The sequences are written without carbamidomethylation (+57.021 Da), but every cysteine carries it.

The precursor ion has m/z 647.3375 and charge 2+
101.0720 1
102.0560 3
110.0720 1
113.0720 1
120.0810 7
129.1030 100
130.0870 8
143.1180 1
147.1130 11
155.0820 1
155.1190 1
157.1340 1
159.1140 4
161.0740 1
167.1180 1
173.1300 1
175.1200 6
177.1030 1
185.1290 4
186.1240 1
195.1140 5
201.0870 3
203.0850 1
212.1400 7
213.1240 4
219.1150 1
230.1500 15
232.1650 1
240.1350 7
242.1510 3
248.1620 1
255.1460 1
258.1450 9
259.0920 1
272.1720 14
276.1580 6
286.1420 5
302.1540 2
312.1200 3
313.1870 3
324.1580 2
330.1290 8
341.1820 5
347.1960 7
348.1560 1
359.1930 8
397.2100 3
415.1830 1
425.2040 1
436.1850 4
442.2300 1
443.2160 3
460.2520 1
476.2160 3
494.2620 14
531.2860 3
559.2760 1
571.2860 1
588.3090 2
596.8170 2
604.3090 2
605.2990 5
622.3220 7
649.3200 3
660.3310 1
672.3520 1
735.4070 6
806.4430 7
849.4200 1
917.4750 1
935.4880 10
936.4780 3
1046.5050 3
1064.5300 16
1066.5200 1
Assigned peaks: y1 +K at 147.11 | y2 +E at 276.16 | y3 +A at 347.20 | y4 +F at 494.26 | y5 +Q at 622.32 | y6 +I at 735.41 | y7 +A at 806.44 | y8 +E at 935.49 | y9 +E at 1064.53 | y10(2+) +K at 596.82 | b2 +TK at 230.15 | b3 +E at 359.19 | b5 +EA at 559.28 | b6 +I at 672.35 | y1-H2O at 129.10 | y1-NH3 at 130.09 | y2-H2O at 258.15 | y5-H2O at 604.31 | y5-NH3 at 605.30 | y8-H2O at 917.48 | y9-H2O at 1046.51 | y10-NH3(2+) at 588.31 | b2-H2O at 212.14 | b2-NH3 at 213.12 | b3-H2O at 341.18 | internal-AI-CO at 157.13 | internal-AI at 185.13 | internal-EA at 201.09 | internal-FA at 219.12 | internal-IQ at 242.15 | internal-EE at 259.09 | internal-EEA-H2O at 312.12 | internal-AIQ at 313.19 | internal-EEA at 330.13 | internal-FAE at 348.16 | internal-EAIQ at 442.23 | internal-EEAI at 443.22 | internal-QFAE at 476.22 | Imm-Q at 101.07 | Imm-E at 102.06 | Imm-F at 120.08
Rank 1: TKEEAIQFAEK, secure
Mods: none; Formula: C57H92N14O20; Error: -0.6 ppm; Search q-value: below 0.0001; Protein's organism: Neurospora crassa; Measured neutral mass: 1292.660 Da

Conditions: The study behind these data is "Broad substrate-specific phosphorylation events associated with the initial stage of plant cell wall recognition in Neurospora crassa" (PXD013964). Species of origin: Neurospora crassa. Peptides were generated by digestion with trypsin. The instrument was Q Exactive.